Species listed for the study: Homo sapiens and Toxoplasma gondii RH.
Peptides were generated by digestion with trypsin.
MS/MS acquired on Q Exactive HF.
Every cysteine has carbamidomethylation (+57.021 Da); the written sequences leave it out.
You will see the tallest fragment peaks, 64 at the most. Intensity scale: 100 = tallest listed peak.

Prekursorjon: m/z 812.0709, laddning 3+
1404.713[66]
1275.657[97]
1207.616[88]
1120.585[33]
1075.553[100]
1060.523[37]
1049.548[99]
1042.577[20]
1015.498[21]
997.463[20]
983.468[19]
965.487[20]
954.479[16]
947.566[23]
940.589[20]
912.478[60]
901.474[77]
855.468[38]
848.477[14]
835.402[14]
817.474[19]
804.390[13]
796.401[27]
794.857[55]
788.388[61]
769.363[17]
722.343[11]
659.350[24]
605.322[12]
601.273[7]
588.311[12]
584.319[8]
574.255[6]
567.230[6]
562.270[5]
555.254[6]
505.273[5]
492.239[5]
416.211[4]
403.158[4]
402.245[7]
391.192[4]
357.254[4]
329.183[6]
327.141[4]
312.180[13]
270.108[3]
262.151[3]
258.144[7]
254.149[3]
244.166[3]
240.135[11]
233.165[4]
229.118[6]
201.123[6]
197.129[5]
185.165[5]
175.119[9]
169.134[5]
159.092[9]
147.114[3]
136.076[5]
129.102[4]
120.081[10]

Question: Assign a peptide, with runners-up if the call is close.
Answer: ASVALGDETWESLYGHLLTESR
Chance of being right: 99%

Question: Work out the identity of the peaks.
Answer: 1075.553 = y9, 1275.657 = y11, 1404.713 = y12, 788.388 = y21+++, 912.478 = y8, 855.468 = y7, 605.322 = y5, 240.135 = b3-H2O, 175.119 = y1, 159.092 = Imm-W, 258.144 = b3, 329.183 = b4, 136.076 = Imm-Y, 492.239 = y4, 403.158 = int WES, 391.192 = y3, 262.151 = y2